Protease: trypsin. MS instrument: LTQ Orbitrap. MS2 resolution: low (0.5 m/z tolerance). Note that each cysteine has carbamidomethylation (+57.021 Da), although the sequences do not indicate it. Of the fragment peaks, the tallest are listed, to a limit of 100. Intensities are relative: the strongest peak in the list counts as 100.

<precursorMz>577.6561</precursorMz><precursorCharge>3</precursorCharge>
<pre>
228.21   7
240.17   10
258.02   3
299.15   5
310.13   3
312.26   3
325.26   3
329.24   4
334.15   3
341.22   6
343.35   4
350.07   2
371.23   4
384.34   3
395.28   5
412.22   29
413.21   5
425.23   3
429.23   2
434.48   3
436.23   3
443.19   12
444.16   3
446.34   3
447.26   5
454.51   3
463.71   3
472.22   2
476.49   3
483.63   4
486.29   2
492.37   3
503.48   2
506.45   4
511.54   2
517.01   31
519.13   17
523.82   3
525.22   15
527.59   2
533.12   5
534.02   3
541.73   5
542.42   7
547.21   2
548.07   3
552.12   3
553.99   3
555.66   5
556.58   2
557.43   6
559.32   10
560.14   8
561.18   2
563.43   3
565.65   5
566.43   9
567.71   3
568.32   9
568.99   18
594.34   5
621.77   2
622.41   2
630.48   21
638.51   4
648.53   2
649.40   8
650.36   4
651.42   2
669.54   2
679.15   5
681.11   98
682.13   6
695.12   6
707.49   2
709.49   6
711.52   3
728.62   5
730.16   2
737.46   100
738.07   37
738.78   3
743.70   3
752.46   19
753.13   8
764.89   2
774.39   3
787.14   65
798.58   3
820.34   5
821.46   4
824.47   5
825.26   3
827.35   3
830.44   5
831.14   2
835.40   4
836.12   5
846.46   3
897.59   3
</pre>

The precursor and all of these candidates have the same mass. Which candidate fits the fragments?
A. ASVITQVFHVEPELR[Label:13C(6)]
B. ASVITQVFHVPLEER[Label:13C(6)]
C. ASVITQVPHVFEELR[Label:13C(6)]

The answer is ASVITQVFHVPLEER[Label:13C(6)], option B. Looking at matched b and y ions, we get 16 for A, 19 for B and 13 for C.

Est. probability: 0.99
Peaks accounted for: 240.17 b3-H2O, 310.13 y2, 371.23 b4, 443.19 y7^2, 472.22 b5, 517.01 y8^2, 519.13 y13-H2O^3, 525.22 y13^3, 566.43 y9^2, 630.48 y10^2, 649.40 y5, 650.36 y5 13C, 681.11 y11^2, 737.46 y12^2, 787.14 y13^2, 846.46 b8